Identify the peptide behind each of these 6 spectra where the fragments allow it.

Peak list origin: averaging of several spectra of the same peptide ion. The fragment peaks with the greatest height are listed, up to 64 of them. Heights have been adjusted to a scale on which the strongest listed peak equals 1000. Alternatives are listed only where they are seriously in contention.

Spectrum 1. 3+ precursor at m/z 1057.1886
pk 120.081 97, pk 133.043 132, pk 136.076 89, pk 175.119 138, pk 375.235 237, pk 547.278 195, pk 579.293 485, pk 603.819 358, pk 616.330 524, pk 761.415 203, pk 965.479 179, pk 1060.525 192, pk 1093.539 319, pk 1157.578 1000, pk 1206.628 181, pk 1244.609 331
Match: DMIQNHLLQILC[Carbamidomethyl]MIAMSPPSDLSADSIR - 90%
Assignments: 175.119 = y1; 375.235 = y3; 761.415 = y7; 1060.525 = y10; 1157.578 = y11; 579.293 = y11(2+); 1244.609 = y12; 965.479 = b8; 1093.539 = b9; 547.278 = b9(2+); 1206.628 = b10; 603.819 = b10(2+); 133.043 = imm C(cam)

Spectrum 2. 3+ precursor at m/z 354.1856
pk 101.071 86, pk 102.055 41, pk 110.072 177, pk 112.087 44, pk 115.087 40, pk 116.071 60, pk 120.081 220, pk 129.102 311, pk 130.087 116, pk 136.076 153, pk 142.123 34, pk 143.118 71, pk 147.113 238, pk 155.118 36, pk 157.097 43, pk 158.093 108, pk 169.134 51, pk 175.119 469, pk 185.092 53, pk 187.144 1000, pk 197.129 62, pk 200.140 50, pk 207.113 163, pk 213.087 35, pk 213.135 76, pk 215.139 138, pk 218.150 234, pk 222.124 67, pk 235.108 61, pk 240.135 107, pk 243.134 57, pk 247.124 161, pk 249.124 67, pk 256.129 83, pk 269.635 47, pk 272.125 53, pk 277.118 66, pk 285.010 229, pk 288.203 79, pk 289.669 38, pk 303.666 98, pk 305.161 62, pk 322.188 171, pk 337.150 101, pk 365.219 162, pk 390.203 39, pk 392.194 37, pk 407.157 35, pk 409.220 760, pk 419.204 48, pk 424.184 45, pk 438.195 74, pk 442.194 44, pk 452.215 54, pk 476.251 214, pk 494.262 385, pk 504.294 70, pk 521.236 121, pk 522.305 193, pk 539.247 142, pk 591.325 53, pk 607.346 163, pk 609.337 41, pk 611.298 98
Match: E[Glu->pyro-Glu]KDPSLSFR - 99%
Assignments: 175.119 = y1; 322.188 = y2; 409.220 = y3; 522.305 = y4; 609.337 = y5; 240.135 = b2; 452.215 = b4; 539.247 = b5; 158.093 = y1-NH3; 392.194 = y3-NH3; 504.294 = y4-H2O; 591.325 = y5-H2O; 222.124 = b2-H2O; 337.150 = b3-H2O; 521.236 = b5-H2O; 112.087 = imm R-NH3; 120.081 = imm F

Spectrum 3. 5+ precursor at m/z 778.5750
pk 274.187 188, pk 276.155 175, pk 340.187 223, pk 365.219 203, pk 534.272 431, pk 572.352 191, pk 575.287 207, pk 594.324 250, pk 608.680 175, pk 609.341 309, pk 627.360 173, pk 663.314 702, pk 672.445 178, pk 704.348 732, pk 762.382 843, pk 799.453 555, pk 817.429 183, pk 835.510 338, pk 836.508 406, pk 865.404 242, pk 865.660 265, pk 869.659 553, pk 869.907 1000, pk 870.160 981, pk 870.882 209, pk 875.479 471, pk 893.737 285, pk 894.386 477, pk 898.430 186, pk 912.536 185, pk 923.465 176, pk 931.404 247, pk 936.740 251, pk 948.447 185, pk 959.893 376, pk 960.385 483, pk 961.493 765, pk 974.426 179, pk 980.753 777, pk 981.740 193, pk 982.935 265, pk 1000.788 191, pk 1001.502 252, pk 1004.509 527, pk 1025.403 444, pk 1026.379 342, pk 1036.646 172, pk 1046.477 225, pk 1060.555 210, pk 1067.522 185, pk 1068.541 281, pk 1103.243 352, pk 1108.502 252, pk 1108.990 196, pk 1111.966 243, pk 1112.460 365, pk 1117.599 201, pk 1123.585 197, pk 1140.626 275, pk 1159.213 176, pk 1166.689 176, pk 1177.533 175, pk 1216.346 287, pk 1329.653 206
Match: DTIRGFKGIMEGEYDHLPEQAFYMVGSIEEAVEK - 60%
Assignments: 276.155 = y2; 704.348 = y6; 817.429 = y7; 961.493 = y9; 1060.555 = y10; 875.479 = b8

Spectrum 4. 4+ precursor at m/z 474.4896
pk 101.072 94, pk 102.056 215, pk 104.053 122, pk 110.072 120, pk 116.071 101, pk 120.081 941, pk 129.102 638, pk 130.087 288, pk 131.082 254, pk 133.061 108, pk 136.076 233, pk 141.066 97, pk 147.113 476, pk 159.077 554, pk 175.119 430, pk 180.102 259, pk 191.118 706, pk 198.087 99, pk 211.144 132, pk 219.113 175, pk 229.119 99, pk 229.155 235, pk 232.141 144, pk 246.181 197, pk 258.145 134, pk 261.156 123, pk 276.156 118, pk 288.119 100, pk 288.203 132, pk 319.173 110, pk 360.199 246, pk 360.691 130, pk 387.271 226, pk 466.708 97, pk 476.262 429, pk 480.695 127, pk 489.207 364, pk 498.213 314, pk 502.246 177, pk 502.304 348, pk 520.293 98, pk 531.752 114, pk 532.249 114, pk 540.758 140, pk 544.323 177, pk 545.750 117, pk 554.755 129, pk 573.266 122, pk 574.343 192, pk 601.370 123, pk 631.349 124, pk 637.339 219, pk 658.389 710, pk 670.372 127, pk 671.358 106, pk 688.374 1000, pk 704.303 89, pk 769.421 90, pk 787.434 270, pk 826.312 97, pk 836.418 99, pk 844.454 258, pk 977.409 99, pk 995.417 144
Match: EAKDHGEGGNLVGSALQGR - 90%
Assignments: 175.119 = y1; 232.141 = y2; 360.199 = y3; 544.323 = y5; 631.349 = y6; 688.374 = y7; 995.417 = b10; 498.213 = b10(2+); 554.755 = b11(2+); 977.409 = b10-H2O; 489.207 = b10-H2O(2+); 545.750 = b11-H2O(2+); 102.056 = a1; 101.072 = imm Q; 110.072 = imm H

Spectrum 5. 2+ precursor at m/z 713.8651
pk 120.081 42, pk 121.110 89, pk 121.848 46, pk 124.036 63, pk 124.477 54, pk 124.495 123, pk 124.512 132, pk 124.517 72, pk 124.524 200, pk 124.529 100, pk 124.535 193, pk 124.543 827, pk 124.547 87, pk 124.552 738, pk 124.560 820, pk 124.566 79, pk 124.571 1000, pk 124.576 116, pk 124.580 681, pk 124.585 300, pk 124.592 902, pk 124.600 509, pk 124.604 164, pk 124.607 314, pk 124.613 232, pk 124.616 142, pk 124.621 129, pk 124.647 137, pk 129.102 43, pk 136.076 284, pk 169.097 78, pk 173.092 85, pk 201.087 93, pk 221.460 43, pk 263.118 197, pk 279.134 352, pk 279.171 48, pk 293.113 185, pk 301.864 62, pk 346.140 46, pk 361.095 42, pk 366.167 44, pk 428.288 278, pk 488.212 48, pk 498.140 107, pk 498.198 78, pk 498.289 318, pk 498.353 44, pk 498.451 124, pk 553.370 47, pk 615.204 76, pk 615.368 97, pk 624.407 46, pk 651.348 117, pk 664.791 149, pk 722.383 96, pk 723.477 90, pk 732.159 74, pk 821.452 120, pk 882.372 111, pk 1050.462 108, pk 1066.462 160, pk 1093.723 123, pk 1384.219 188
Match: EAYELVAPILT[Phospho]K - 90%
Assignments: 651.348 = y5; 722.383 = y6; 821.452 = y7; 201.087 = b2; 129.102 = y1-H2O; 553.370 = y5-H3PO4; 624.407 = y6-H3PO4; 723.477 = y7-H3PO4; 346.140 = b3-H2O; 173.092 = a2; 136.076 = imm Y

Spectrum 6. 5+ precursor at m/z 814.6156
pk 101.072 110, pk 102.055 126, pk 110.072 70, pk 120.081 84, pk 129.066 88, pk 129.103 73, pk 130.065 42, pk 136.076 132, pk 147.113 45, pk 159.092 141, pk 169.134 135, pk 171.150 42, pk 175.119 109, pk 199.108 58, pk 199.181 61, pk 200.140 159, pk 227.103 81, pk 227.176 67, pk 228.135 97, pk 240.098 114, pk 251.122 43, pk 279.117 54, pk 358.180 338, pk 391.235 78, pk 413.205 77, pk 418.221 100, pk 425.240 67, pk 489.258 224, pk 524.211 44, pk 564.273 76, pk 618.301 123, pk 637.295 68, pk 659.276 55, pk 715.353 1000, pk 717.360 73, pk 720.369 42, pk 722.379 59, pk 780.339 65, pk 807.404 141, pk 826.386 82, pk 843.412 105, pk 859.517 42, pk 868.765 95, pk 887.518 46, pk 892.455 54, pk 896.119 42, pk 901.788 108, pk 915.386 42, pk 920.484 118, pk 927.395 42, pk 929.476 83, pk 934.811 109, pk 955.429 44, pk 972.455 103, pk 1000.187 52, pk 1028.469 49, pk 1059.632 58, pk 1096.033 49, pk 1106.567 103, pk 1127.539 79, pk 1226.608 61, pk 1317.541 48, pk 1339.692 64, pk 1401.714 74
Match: EEQHLYDLC[Carbamidomethyl]ELEALSLKHPGLQVVPVVEQPEAGWR - 99%
Assignments: 175.119 = y1; 418.221 = y3; 489.258 = y4; 618.301 = y5; 715.353 = y6; 358.180 = y6(2+); 843.412 = y7; 972.455 = y8; 524.211 = b4; 637.295 = b5; 915.386 = b7; 1028.469 = b8; 1317.541 = b10; 659.276 = b10(2+); 780.339 = b12(2+); 868.765 = b22(3+); 901.788 = b23(3+); 1401.714 = b24(2+); 934.811 = b24(3+); 1000.187 = b26(3+); 826.386 = y7-NH3; 413.205 = y7-H2O(2+); 955.429 = y8-NH3; 1096.033 = b18-H2O(2+); 102.055 = a1; 129.066 = internal AG; 199.108 = internal PE-CO; 200.140 = internal QV-CO; 227.103 = internal PE; 228.135 = internal QV; 425.240 = internal PVVE; 101.072 = imm Q; 110.072 = imm H; 136.076 = imm Y; 159.092 = imm W

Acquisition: Sampled organism(s): Escherichia coli. Fragmentation: HCD.